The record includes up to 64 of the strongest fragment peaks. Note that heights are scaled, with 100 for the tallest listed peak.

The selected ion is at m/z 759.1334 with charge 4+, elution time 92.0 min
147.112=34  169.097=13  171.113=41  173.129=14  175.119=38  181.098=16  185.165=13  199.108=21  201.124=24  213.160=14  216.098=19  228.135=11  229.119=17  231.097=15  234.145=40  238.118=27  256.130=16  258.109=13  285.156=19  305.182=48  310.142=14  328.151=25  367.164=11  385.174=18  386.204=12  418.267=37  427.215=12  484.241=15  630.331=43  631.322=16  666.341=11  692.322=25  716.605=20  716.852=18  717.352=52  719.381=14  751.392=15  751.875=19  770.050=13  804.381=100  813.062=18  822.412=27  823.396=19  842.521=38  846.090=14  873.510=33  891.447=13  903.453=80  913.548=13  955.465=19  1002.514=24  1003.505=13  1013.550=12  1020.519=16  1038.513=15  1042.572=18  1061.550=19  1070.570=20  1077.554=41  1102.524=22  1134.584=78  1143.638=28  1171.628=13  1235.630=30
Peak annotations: 175.119 [y1 +R] | 717.352 [y6] | 804.381 [y7 +S] | 903.453 [y8 +V] | 1002.514 [y9 +V] | 822.412 [y16++] | 955.465 [y18++ +EH] | 1061.550 [y20++ +LV] | 171.113 [b2 +IG] | 1235.630 [b12-NH3] | 238.118 [int. GPT-H2O] | 256.130 [int. GPT] | 310.142 [int. PTE-H2O] | 328.151 [int. PTE] | 385.174 [int. GPTE] | 427.215 [int. PTEV] | 484.241 [int. PAVSE]
What it could be:
1. IGPTEVENALVEHPAVSESAVVSSPDKDR selected as M+1 - 55%
2. IGPTEVEN(deam)ALVEHPAVSESAVVSSPDKDR - 30%
Either deamidation, or the instrument picked a heavier isotope.
Precursor neutral mass: 3032.504 Da (M+1 peak)

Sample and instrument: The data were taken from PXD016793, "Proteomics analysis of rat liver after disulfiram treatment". Species sampled: Rattus norvegicus. Liver homogenized in sodium deoxycholate buffer, reduced/alkylated (TCEP, chloroacetamide), trypsin digested, SDB-RPS StageTip cleanup; nanoLC C18 120 min gradient, Q Exactive HF-X DDA top20 HCD positive mode; MaxQuant LFQ. Sample details: strain: Sprague-Dawley; material: liver; treatment: disulfiram; dose: 100 mg/kg body weight; medium: standard diet; time: 12 weeks. The digest was prepared with trypsin. Fragmentation = HCD.